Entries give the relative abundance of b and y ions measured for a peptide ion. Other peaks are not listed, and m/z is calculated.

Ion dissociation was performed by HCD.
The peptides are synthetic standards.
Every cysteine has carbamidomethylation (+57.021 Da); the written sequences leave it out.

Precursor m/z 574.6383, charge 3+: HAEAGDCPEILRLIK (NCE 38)
[147.113, 31] = y1
[209.103, 100] = b2
[233.606, 3] = b5^2
[260.197, 9] = y2
[291.119, 11] = b6^2
[338.146, 26] = b3
[371.135, 3] = b7^2
[373.281, 5] = y3
[378.279, 2] = y6^2
[409.183, 26] = b4
[442.800, 1] = y7^2
[466.204, 32] = b5
[491.326, 19] = y8^2
[529.382, 16] = y4
[571.342, 7] = y9^2
[581.231, 87] = b6
[628.855, 1] = y10^2
[642.466, 52] = y5
[657.366, 2] = y11^2
[675.317, 26] = b12^2
[692.884, 3] = y12^2
[731.859, 5] = b13^2
[741.262, 52] = b7
[755.550, 57] = y6
[757.406, 2] = y13^2
[788.401, 2] = b14^2
[792.924, 1] = y14^2
[884.593, 37] = y7
[967.357, 10] = b9
[981.646, 69] = y8
[1141.676, 5] = y9
[1256.703, 2] = y10
[1313.725, 2] = y11
[1384.762, 2] = y12

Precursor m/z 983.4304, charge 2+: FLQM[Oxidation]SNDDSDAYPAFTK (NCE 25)
[147.113, 2] = y1
[248.160, 11] = y2
[261.160, 6] = b2
[389.218, 13] = b3
[395.229, 9] = y3
[466.266, 4] = y4
[536.254, 10] = b4
[563.319, 100] = y5
[623.286, 3] = b5
[715.807, 1] = y13^2
[726.382, 14] = y6
[737.329, 1] = b6
[789.325, 3] = y14^2
[797.419, 7] = y7
[852.356, 3] = b7
[853.354, 28] = y15^2
[909.896, 4] = y16^2
[912.446, 4] = y8
[967.383, 3] = b8
[999.478, 8] = y9
[1054.415, 1] = b9
[1114.505, 8] = y10
[1169.442, 3] = b10
[1229.532, 9] = y11
[1240.479, 5] = b11
[1343.575, 10] = y12
[1403.542, 13] = b12
[1430.607, 19] = y13
[1571.632, 2] = b14
[1577.642, 15] = y14
[1705.701, 1] = y15
[1718.700, 2] = b15

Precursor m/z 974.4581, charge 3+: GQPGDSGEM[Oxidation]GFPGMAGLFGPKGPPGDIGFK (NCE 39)
[147.113, 65] = y1
[186.087, 40] = b2
[283.140, 13] = b3
[294.181, 45] = y2
[351.203, 87] = y3
[464.287, 100] = y4
[508.282, 6] = y10^2
[542.221, 4] = b6
[556.809, 8] = y11^2
[579.314, 6] = y5
[585.319, 13] = y12^2
[636.335, 9] = y6
[658.854, 8] = y13^2
[715.396, 7] = y14^2
[733.388, 37] = y7
[779.425, 8] = y16^2
[830.441, 86] = y8
[844.945, 5] = y17^2
[887.462, 88] = y9
[921.982, 39] = y19^2
[995.516, 12] = y20^2
[1015.557, 12] = y10
[1024.027, 5] = y21^2
[1112.610, 28] = y11
[1169.631, 43] = y12
[1316.700, 25] = y13
[1429.784, 5] = y14
[1486.805, 14] = y15
[1557.842, 6] = y16
[1842.957, 9] = y19

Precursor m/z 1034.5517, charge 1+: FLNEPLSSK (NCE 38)
[147.113, 17] = y1
[234.145, 22] = y2
[261.160, 46] = b2
[321.177, 100] = y3
[375.203, 42] = b3
[434.261, 18] = y4
[504.245, 16] = b4
[531.314, 96] = y5

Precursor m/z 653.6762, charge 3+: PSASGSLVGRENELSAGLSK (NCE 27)
[147.113, 8] = y1
[185.092, 37] = b2
[234.145, 16] = y2
[256.129, 15] = b3
[343.161, 10] = b4
[347.229, 2] = y3
[400.183, 2] = b5
[404.250, 4] = y4
[475.287, 3] = y5
[487.215, 2] = b6
[521.270, 2] = b11^2
[562.320, 6] = y6
[578.291, 2] = b12^2
[600.299, 4] = b7
[602.320, 2] = y11^2
[630.831, 16] = y12^2
[642.813, 6] = b13^2
[675.404, 4] = y7
[680.365, 13] = y13^2
[699.355, 6] = b14^2
[699.367, 6] = b8
[736.907, 10] = y14^2
[778.389, 1] = b16^2
[780.423, 10] = y15^2
[804.446, 1] = y8
[806.900, 6] = b17^2
[808.934, 38] = y16^2
[852.450, 57] = y17^2
[887.968, 85] = y18^2
[906.958, 1] = b19^2
[918.489, 1] = y9
[931.484, 100] = y19^2

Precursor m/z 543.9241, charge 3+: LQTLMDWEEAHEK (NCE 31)
[147.113, 9] = y1
[242.150, 72] = b2
[276.155, 20] = y2
[343.198, 21] = b3
[413.214, 38] = y3
[456.282, 4] = b4
[464.712, 21] = y7^2
[484.251, 39] = y4
[522.225, 20] = y8^2
[587.745, 56] = y9^2
[613.294, 70] = y5
[644.287, 18] = y10^2
[694.811, 35] = y11^2
[702.349, 6] = b6
[742.330, 78] = b12^2
[742.337, 78] = y6
[758.840, 4] = y12^2
[928.416, 71] = y7
[1043.443, 100] = y8
[1174.483, 98] = y9
[1287.567, 9] = y10
[1388.615, 3] = y11

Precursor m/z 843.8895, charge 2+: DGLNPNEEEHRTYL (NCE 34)
[132.102, 2] = y1
[173.056, 13] = b2
[286.140, 59] = b3
[295.165, 5] = y2
[400.183, 13] = b4
[497.235, 12] = b5
[552.314, 30] = y4
[595.775, 14] = y9^2
[644.302, 96] = y10^2
[689.373, 62] = y5
[696.811, 3] = b12^2
[701.323, 19] = y11^2
[778.342, 5] = b13^2
[818.416, 30] = y6
[947.458, 40] = y7
[1076.501, 37] = y8
[1190.544, 24] = y9
[1287.596, 100] = y10
[1401.639, 7] = y11

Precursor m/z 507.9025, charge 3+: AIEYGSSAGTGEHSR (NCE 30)
[175.119, 15] = y1
[185.128, 92] = b2
[262.151, 19] = y2
[314.171, 32] = b3
[343.664, 4] = y6^2
[372.175, 19] = y7^2
[399.210, 17] = y3
[407.694, 23] = y8^2
[451.210, 50] = y9^2
[494.726, 26] = y10^2
[523.237, 100] = y11^2
[528.253, 7] = y4
[585.274, 45] = y5
[604.768, 73] = y12^2
[669.289, 55] = y13^2
[686.322, 26] = y6
[743.343, 97] = y7
[814.380, 46] = y8
[901.412, 33] = y9
[988.444, 10] = y10
[1045.466, 27] = y11